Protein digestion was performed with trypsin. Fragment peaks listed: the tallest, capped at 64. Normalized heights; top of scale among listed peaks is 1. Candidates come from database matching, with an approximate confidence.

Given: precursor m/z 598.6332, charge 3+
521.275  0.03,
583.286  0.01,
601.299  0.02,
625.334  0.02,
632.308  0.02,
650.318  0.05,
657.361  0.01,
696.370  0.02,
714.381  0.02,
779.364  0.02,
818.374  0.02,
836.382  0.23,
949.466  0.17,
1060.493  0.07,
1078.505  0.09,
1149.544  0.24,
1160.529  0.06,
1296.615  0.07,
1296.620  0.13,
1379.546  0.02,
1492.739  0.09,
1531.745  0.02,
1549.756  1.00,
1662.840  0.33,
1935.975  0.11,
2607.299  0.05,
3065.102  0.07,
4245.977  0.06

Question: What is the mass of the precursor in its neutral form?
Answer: That works out to 1792.878 Da: (m/z − 1.00728) × 3.

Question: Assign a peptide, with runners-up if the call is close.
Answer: MLGPVFAELGEEMKDK (99%)

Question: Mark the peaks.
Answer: [(521.275, "y4"), (650.318, "y5"), (779.364, "y6"), (836.382, "y7"), (949.466, "y8"), (1078.505, "y9"), (1149.544, "y10"), (1296.615, "y11"), (1492.739, "y13"), (1549.756, "y14"), (1662.840, "y15"), (632.308, "y5-H2O"), (818.374, "y7-H2O"), (1060.493, "y9-H2O"), (1531.745, "y14-H2O"), (657.361, "internal PVFAEL")]